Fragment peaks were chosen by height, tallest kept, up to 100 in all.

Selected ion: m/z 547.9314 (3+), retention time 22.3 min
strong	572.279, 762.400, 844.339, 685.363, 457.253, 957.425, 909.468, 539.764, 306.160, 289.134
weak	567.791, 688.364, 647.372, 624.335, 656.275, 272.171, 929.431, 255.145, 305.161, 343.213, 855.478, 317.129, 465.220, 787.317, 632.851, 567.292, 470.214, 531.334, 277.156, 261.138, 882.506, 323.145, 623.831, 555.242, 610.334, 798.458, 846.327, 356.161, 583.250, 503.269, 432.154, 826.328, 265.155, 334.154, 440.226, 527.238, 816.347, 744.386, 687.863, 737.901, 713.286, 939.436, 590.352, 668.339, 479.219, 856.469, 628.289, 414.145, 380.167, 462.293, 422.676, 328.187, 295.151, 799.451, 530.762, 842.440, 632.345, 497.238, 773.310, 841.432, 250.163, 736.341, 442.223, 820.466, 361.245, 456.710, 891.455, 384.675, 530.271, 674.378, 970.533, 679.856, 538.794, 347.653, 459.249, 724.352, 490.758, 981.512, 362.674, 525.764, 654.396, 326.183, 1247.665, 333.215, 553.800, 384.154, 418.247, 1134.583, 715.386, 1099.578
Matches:
  AGGHFGEMGLIDNAPR: 99%
Chemical formula: C70H108N22O22S
Monoisotopic mass: 1640.7729 Da
Cleavages seen: 11 of 15
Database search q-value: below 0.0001
Protein match: Protein phosphatase/cyclic nucleotide-binding domain protein (MXAN_4398, Q1D452)
Position in protein: 337-352
Organism: Myxococcus xanthus
Order not shown by the fragments: A1-H4, P15-R16
Peak identities: y2 (272.171), y3 (343.213), y4 (457.253), y5 (572.279), y6 (685.363), y7 (798.458), y8 (855.478), b4 (323.145), b5 (470.214), b6 (527.238), b7 (656.275), b8 (787.317), b9 (844.339), b9(2+) (422.676), b10 (957.425), b10(2+) (479.219), y2-17 (255.145), y3-17 (326.183), y4-17 (440.226), y5-17 (555.242), y6-17 (668.339), b9-18 (826.328), a4 (295.151), a5 (442.223), a7 (628.289), a9 (816.347), a10 (929.431)

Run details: The sample originates from Myxococcus xanthus DK 1622. Conditions of this sample: strain: DK1622 background; material: cells. Cleavage enzyme: trypsin. The spectra come from Orbitrap Exploris 480, and fragmentation was by HCD.